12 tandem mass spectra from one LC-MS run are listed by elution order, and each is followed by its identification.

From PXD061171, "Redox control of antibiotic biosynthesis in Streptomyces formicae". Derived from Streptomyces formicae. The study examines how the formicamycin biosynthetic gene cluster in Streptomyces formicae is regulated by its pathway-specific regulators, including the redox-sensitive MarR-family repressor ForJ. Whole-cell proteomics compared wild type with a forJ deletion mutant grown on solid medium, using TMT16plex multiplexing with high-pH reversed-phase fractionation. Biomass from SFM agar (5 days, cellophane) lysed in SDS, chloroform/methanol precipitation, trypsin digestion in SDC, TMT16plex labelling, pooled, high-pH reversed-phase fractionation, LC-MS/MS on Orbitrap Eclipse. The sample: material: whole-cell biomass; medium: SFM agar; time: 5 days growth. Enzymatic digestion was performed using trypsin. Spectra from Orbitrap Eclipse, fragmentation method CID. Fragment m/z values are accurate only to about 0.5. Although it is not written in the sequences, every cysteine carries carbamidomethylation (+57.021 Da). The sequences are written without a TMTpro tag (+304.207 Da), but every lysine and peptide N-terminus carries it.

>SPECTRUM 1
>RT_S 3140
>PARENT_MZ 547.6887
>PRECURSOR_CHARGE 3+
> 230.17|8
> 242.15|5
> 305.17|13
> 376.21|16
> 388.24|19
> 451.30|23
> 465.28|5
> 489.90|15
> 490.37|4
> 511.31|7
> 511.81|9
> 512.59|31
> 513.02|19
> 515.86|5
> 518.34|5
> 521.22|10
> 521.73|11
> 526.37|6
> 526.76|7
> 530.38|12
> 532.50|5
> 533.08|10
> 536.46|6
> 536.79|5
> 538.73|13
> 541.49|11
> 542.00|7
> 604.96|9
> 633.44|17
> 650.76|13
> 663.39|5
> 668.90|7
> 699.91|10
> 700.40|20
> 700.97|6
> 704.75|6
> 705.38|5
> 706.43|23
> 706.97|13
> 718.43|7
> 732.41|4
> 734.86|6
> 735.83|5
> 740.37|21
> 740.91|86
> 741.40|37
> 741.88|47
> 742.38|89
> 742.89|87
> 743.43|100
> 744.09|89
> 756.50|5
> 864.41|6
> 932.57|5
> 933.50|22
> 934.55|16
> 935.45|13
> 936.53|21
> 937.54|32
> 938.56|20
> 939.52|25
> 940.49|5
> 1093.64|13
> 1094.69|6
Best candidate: AGLKDPK (highly likely, 90%)
Modified residues: only the fixed ones
Identified fragments: y1 = 451.30 | y6++ = 633.44 | b1 = 376.21 | b4++ = 489.90 | b5 = 1093.64 | y2-H2O = 530.38 | y5++ = 604.96 | b5 iso1 = 1094.69 | y3 = 663.39 | a3 = 518.34

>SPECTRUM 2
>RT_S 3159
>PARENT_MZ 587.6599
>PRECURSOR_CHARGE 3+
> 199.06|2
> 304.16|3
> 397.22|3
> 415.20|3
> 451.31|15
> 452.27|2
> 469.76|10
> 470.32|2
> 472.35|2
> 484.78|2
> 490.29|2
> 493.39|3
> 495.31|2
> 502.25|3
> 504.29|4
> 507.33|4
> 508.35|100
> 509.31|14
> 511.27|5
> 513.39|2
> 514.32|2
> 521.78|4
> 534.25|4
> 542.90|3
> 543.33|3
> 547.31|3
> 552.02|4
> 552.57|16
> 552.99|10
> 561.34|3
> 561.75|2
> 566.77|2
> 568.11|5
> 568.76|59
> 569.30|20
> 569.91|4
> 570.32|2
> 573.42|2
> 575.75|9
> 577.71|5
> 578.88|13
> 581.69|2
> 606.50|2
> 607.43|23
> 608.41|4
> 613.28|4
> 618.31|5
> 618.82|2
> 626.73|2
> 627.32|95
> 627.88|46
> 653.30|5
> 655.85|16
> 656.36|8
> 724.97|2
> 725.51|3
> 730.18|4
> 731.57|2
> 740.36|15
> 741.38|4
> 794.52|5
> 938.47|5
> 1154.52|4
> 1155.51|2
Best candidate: GQYSPTSEVGK (almost certain, 99%)
Modified residues: only the fixed ones
Identified fragments: y2 = 508.35 | b9++ = 627.32 | b8-H2O++ = 568.76 | y3 = 607.43 | b10++ = 655.85 | y1 = 451.31 | b4 = 740.36 | y2 iso1 = 509.31 | b6++ = 469.76 | b6 = 938.47 | y7++ = 511.27 | b3 = 653.30 | b9-H2O++ = 618.31 | b8 = 1154.52 | b7-H2O++ = 504.29 | b4 iso1 = 741.38 | y3 iso1 = 608.41 | y3++ = 304.16 | b2-H2O = 472.35 | b7++ = 513.39 | b8 iso1 = 1155.51 | y1 iso1 = 452.27

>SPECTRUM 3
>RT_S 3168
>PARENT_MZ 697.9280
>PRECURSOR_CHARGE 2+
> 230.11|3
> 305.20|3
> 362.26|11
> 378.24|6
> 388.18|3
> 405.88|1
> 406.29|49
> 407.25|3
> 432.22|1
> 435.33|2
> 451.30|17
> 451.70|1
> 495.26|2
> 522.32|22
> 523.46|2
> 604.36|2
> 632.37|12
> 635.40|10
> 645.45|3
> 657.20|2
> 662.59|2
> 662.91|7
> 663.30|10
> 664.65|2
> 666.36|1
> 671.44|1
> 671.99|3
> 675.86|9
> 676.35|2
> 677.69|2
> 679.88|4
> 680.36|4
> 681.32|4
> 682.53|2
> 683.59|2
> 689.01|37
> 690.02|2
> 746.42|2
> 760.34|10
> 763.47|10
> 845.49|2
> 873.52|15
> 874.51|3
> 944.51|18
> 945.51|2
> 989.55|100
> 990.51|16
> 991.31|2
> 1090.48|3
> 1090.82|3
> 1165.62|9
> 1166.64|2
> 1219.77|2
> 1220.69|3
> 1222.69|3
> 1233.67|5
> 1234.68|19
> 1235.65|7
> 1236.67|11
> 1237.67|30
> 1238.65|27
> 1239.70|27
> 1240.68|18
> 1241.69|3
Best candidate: TPEQIAK (almost certain, 98%)
Modified residues: only the fixed ones | Taxon: Streptomyces formicae
Identified fragments: y6 = 989.55 | b1 = 406.29 | precursor-H2O++ = 689.01 | y2 = 522.32 | b6 = 944.51 | y1 = 451.30 | y6 iso1 = 990.51 | b5 = 873.52 | b3 = 632.37 | b4 = 760.34 | y4 = 763.47 | y3 = 635.40 | a1 = 378.24 | b1 iso1 = 407.25 | a5 = 845.49 | y2 iso1 = 523.46 | b6 iso1 = 945.51 | a3 = 604.36

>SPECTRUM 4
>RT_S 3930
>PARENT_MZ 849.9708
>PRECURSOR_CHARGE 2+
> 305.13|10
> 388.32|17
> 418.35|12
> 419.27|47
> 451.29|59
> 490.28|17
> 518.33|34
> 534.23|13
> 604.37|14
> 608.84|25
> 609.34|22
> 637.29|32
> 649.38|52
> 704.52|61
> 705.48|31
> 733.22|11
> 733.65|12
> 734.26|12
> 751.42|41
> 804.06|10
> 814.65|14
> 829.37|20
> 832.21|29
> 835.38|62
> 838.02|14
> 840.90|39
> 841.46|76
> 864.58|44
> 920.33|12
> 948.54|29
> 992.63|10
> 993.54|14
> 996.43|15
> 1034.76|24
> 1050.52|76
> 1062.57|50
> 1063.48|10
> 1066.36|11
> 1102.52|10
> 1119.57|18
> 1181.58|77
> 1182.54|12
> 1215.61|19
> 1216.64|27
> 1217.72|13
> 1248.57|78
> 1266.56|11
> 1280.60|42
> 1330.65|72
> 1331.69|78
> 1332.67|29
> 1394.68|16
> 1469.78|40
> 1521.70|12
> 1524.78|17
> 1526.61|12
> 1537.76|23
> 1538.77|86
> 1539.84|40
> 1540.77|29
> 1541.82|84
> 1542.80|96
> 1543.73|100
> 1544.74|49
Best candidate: NVMGELNGEK (almost certain, 99%)
Modified residues: only the fixed ones | Taxon: Streptomyces formicae
Identified fragments: b9 = 1248.57 | y8 = 1181.58 | y7 = 1050.52 | b5 = 835.38 | y1 = 451.29 | b3 = 649.38 | b7 = 1062.57 | b1 = 419.27 | y5 = 864.58 | y9 = 1280.60 | y4 = 751.42 | precursor-H2O++ = 840.90 | b2 = 518.33 | y3 = 637.29 | b6 = 948.54 | b8 = 1119.57 | a2 = 490.28 | y6 = 993.54 | y8 iso1 = 1182.54 | b8-NH3 = 1102.52 | b7 iso1 = 1063.48

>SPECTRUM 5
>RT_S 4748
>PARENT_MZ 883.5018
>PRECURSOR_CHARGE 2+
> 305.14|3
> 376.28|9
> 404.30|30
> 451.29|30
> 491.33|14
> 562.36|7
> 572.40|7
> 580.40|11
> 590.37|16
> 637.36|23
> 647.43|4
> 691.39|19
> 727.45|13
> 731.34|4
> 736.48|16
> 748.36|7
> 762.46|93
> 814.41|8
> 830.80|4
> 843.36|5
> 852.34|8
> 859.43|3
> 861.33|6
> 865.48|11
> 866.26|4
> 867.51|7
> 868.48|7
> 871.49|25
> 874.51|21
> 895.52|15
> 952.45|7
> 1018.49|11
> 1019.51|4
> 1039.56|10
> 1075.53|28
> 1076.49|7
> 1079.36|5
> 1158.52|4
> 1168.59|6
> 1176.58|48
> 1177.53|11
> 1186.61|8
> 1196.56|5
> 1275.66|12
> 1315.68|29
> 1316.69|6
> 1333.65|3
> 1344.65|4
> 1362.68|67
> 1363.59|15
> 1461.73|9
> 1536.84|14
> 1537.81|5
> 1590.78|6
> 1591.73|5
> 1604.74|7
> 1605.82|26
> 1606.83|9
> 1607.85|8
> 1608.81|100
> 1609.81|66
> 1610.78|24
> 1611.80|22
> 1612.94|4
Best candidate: VSVTGFGSFEK (almost certain, 99%)
Modified residues: only the fixed ones
Identified fragments: y10 = 1362.68 | y8 = 1176.58 | b1 = 404.30 | y1 = 451.29 | b10 = 1315.68 | y7 = 1075.53 | y5 = 871.49 | precursor-H2O++ = 874.51 | b4 = 691.39 | b3 = 590.37 | b6 = 895.52 | y10 iso1 = 1363.59 | b2 = 491.33 | y3 = 727.45 | y9 = 1275.66 | y8 iso1 = 1177.53 | y2 = 580.40 | y6 = 1018.49 | b8 = 1039.56 | a1 = 376.28 | y4 = 814.41 | b9 = 1186.61 | y7 iso1 = 1076.49 | a6 = 867.51 | b5 = 748.36 | b3-H2O = 572.40 | b7 = 952.45 | b9-H2O = 1168.59 | b10 iso1 = 1316.69 | y10-H2O = 1344.65 | y6 iso1 = 1019.51 | y8-H2O = 1158.52

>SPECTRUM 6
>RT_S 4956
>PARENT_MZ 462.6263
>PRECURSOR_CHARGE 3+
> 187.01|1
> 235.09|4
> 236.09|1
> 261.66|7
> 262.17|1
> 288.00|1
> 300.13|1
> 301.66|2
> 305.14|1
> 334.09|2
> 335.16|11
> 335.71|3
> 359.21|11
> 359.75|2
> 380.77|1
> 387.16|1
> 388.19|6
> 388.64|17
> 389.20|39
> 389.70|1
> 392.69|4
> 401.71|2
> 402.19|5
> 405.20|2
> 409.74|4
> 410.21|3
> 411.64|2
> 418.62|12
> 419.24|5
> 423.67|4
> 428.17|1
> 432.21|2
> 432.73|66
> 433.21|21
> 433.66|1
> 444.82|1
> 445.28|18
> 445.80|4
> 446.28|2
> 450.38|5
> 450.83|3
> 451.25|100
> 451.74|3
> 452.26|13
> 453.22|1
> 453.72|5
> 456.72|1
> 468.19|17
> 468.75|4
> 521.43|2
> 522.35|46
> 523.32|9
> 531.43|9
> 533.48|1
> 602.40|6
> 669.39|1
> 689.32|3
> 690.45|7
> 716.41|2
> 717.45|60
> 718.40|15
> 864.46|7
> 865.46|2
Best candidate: LIADFAK (almost certain, 99%)
Modified residues: only the fixed ones | Taxon: Streptomyces formicae
Identified fragments: y1 = 451.25 | b5++ = 432.73 | b4 = 717.45 | y2 = 522.35 | b6++ = 468.19 | b4 iso1 = 718.40 | y3++ = 335.16 | b4++ = 359.21 | b2 = 531.43 | y2 iso1 = 523.32 | b5 = 864.46 | y2++ = 261.66 | b3 = 602.40 | y5-H2O++ = 419.24 | y4++ = 392.69 | b5 iso1 = 865.46

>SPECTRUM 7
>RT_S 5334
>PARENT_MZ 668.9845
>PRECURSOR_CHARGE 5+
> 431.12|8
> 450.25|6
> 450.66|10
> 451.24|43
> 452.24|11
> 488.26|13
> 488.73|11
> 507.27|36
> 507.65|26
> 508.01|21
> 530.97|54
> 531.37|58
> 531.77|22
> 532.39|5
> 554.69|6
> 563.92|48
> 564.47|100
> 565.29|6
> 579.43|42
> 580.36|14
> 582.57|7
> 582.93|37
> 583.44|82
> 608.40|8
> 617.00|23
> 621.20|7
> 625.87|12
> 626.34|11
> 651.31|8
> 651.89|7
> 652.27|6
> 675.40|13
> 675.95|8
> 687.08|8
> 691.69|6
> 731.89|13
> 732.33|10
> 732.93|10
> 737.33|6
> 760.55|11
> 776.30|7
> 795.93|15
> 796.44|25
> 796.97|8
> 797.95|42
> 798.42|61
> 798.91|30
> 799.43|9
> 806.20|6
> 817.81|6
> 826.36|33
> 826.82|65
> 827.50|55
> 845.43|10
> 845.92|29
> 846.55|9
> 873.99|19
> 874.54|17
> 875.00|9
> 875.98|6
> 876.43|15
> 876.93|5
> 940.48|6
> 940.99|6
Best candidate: LVADKDVLGAVGPLNSSVAESMQK (highly likely, 90%)
Modified residues: only the fixed ones | Taxon: Streptomyces formicae
Identified fragments: y13++ = 826.82 | y12++ = 798.42 | y1 = 451.24 | y2 = 579.43 | b12++ = 873.99 | y14++ = 876.43 | y2 iso1 = 580.36 | b7++ or a4 = 675.40 | b9++ = 760.55 | y1 iso1 = 452.24 | b8++ = 732.33

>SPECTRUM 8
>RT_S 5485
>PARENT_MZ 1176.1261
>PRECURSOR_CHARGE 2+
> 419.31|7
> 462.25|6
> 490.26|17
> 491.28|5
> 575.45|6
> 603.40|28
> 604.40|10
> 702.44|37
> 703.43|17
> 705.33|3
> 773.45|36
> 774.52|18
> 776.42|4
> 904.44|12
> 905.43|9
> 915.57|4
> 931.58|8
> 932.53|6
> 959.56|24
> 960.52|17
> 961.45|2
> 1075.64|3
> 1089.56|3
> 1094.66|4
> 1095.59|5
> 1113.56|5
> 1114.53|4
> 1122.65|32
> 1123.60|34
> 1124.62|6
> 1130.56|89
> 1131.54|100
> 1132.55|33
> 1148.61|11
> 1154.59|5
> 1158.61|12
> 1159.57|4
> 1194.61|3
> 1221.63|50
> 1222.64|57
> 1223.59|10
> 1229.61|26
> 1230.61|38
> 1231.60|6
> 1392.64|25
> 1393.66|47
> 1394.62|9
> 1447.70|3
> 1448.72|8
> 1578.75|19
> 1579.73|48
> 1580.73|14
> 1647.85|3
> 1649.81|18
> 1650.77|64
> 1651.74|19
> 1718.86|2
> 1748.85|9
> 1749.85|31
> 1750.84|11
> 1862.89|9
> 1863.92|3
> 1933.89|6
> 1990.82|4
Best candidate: GGAIVAWYVPEGAAANTPFR (almost certain, 99%)
Modified residues: only the fixed ones | Taxon: Streptomyces formicae
Identified fragments: y11 = 1130.56 | b9 = 1221.63 | b5 = 702.44 | b6 = 773.45 | b8 = 1122.65 | b4 = 603.40 | y12 = 1229.61 | y13 = 1392.64 | b7 = 959.56 | y14 = 1578.75 | y15 = 1649.81 | b6 iso1 = 774.52 | b5 iso1 = 703.43 | b7 iso1 = 960.52 | b3 = 490.26 | y9 = 904.44 | b4 iso1 = 604.40 | y16 = 1748.85 | a7 or y17++ = 931.58 | a3 = 462.25 | a4 = 575.45 | b3 iso1 = 491.28 | y11-NH3 = 1113.56 | y7 = 776.42 | y11-NH3 iso1 = 1114.53 | a8 = 1094.66 | b11 = 1447.70 | y6 = 705.33

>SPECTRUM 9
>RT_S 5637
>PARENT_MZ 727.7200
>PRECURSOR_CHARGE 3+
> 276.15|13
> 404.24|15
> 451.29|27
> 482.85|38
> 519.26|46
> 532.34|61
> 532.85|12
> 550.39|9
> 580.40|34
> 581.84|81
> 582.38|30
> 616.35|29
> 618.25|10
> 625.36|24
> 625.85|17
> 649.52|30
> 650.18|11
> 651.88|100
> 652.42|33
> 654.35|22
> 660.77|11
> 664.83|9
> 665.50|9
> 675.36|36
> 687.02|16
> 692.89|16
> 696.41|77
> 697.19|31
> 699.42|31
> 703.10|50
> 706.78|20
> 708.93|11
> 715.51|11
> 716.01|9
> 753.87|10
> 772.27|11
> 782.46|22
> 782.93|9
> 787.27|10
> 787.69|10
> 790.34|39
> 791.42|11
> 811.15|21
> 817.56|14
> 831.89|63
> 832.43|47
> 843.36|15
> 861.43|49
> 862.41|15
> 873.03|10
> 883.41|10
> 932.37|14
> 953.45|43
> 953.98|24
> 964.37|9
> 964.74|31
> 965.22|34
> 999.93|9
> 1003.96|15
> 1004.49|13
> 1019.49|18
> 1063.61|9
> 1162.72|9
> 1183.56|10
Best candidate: AADAALFVVSAADGVDGATR (highly likely, 90%)
Modified residues: only the fixed ones | Taxon: Streptomyces formicae
Identified fragments: b11-H2O++ = 651.88 | b12++ = 696.41 | b15++ = 831.89 | y9 = 861.43 | y5 = 519.26 | b18++ = 953.45 | y8 = 790.34 | y7 = 675.36 | b10-H2O++ or b4-NH3 = 616.35 | b10++ = 625.36 | b14++ = 782.46 | y11 = 1019.49 | y4 = 404.24 | y9-H2O = 843.36 | y9 iso1 = 862.41 | b19++ = 1003.96 | b6 = 817.56 | y10 = 932.37 | y2 = 276.15 | y8 iso1 = 791.42 | b13++ = 753.87 | y6 = 618.25 | b9 = 1162.72 | b8 = 1063.61

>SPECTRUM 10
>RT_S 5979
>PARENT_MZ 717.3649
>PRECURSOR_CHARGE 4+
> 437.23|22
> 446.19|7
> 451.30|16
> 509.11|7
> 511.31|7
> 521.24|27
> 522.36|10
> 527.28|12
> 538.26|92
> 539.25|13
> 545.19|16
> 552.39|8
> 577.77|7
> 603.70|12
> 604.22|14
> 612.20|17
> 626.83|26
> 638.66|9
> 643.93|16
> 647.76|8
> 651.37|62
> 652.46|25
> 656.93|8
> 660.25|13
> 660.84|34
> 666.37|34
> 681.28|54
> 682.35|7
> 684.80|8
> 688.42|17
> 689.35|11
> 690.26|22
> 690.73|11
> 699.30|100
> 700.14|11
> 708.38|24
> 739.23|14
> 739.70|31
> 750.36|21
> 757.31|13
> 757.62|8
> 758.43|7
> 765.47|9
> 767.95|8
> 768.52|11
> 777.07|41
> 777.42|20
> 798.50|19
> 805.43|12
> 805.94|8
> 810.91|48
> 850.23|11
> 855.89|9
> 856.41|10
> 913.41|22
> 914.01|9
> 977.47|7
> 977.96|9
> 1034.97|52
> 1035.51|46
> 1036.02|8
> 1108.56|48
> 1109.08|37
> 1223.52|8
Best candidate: TYPVLYLFHGGGTDQDFITFDR (almost certain, 99%)
Modified residues: only the fixed ones | Taxon: Streptomyces formicae
Identified fragments: y4 = 538.26 | y5 = 651.37 | b16++ = 1034.97 | b17++ = 1108.56 | b11++ = 777.07 | b3 = 666.37 | y4-NH3 or y8++ = 521.24 | y5 iso1 = 652.46 | y3 = 437.23 | y6 = 798.50 | y4 iso1 = 539.25 | b12++ = 805.43 | b4 = 765.47 | b13++ = 855.89 | b11-H2O++ = 767.95 | b15++ = 977.47

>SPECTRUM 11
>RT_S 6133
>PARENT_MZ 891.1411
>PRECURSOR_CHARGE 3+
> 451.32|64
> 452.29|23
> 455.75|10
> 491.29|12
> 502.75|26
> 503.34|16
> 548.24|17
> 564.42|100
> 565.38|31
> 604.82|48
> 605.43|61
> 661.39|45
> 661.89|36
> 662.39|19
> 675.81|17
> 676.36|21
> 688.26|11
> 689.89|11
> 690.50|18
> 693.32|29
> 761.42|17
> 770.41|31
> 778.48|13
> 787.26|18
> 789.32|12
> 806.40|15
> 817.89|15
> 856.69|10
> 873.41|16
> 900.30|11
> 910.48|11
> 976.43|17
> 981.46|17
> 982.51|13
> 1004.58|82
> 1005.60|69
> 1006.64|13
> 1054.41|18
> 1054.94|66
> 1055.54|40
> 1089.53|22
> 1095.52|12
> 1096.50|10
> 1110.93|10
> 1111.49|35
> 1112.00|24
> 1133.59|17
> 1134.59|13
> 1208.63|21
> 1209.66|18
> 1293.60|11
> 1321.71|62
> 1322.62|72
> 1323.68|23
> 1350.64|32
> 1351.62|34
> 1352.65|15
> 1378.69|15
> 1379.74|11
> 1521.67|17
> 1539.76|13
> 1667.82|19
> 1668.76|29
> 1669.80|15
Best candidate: FSEELANLIGCEPEDVLK (almost certain, 99%)
Modified residues: only the fixed ones | Taxon: Streptomyces formicae
Identified fragments: y2 = 564.42 | y6 = 1004.58 | b16++ = 1054.94 | y1 = 451.32 | b9 = 1321.71 | b8++ = 604.82 | b9++ = 661.39 | b17++ = 1111.49 | y9 iso1 = 1351.62 | y9 = 1350.64 | y2 iso1 = 565.38 | y6++ = 502.75 | b8 = 1208.63 | b12 = 1667.82 | b8 iso1 = 1209.66 | b6 = 981.46 | y9++ = 675.81 | y7 = 1133.59 | b10 = 1378.69 | y7 iso1 = 1134.59 | y4 = 778.48 | b6 iso1 = 982.51 | b6++ = 491.29 | y11++ = 789.32 | b7 = 1095.52 | b10 iso1 = 1379.74 | b10++ = 689.89 | y8 = 1293.60 | b5 = 910.48 | b5++ = 455.75 | b7 iso1 = 1096.50

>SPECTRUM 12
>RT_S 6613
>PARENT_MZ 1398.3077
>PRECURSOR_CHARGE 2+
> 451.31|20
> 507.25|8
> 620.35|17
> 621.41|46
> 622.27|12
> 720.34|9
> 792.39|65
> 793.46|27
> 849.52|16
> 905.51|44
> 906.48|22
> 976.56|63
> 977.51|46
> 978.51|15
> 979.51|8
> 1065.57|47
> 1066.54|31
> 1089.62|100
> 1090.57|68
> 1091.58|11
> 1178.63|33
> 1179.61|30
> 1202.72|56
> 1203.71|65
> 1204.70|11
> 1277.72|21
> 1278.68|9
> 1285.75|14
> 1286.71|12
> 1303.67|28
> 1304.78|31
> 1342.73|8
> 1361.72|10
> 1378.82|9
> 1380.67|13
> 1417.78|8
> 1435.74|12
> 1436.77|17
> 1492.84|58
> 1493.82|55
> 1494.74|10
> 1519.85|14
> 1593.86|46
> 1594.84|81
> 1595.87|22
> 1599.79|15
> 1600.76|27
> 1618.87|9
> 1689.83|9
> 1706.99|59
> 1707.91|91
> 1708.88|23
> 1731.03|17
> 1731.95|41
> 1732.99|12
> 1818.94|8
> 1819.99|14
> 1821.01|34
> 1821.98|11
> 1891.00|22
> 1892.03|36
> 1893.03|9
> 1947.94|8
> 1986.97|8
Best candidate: AMLGDIAILTGGTVISEEVGLK (almost certain, 99%)
Modified residues: only the fixed ones
Identified fragments: b8 = 1089.62 | b8 iso1 = 1090.57 | b5 = 792.39 | b7 = 976.56 | y14 = 1706.99 | y12 = 1492.84 | b9 = 1202.72 | y12 iso1 = 1493.82 | y7 = 1065.57 | b7 iso1 = 977.51 | y3 = 621.41 | y13 = 1593.86 | b6 = 905.51 | y8 = 1178.63 | y7 iso1 = 1066.54 | y8 iso1 = 1179.61 | b10 = 1303.67 | b5 iso1 = 793.46 | b6 iso1 = 906.48 | y16 = 1891.00 | y9 = 1277.72 | y1 = 451.31 | b3 = 620.35 | b15 = 1731.03 | y5 = 849.52 | y15 = 1819.99 | b10-H2O = 1285.75 | y3 iso1 = 622.27 | y11 = 1435.74 | b10-H2O iso1 = 1286.71 | y10-NH3 = 1361.72 | y4 = 720.34 | y9 iso1 = 1278.68 | y10 = 1378.82 | b2 = 507.25 | b11-H2O = 1342.73